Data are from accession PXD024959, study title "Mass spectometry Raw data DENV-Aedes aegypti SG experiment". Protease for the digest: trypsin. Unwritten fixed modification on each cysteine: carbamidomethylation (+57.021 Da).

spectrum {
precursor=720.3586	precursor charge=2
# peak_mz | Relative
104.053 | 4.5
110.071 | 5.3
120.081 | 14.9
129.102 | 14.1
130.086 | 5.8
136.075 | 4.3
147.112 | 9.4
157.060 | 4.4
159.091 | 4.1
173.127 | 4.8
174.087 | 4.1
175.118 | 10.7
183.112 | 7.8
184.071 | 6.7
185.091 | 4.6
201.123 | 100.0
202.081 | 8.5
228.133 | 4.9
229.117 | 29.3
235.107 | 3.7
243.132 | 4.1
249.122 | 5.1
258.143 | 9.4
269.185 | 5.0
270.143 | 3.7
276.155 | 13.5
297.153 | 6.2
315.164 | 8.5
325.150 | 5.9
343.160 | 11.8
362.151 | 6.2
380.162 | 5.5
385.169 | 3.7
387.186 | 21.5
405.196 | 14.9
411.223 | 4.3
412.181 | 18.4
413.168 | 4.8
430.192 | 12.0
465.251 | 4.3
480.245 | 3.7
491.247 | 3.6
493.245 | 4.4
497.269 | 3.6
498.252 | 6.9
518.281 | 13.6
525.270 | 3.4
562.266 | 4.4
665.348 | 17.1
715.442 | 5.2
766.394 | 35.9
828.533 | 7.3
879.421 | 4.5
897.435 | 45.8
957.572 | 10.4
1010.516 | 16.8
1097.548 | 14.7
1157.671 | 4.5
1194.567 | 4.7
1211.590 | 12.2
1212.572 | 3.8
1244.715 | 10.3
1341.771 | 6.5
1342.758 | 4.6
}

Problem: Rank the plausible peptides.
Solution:
1) DLNSLMTFIEEK - high

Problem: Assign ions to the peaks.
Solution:
  104.053 immonium M
  120.081 immonium F
  129.102 y1-H2O
  130.086 y1-NH3
  147.112 y1
  174.087 internal-NS-CO
  184.071 internal-NS-H2O
  201.123 a2
  202.081 internal-NS
  228.133 internal-LN
  229.117 b2
  243.132 internal-IE
  249.122 internal-TF
  258.143 y2-H2O
  276.155 y2
  315.164 a3
  325.150 b3-H2O
  343.160 b3
  362.151 internal-MTF-H2O
  380.162 internal-MTF
  387.186 y3-H2O
  405.196 y3
  412.181 b4-H2O
  413.168 b4-NH3
  430.192 b4
  491.247 internal-TFIE
  493.245 internal-LMTF
  518.281 y4
  525.270 b5-H2O
  665.348 y5
  766.394 y6
  879.421 y7-H2O
  897.435 y7
  1010.516 y8
  1097.548 y9
  1194.567 y10-NH3
  1211.590 y10

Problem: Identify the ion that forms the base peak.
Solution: The ion a2 gives the peak at m/z 201.123; it corresponds to the first 2 residues (DL), charge 1+, minus CO.

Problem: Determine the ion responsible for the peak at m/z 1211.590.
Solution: It is y10 at m/z 1211.590: the last 10 residues (NSLMTFIEEK), charge 1+.

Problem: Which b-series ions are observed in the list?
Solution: b2, b3 and b4.

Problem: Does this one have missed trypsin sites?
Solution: Missed cleavages: none.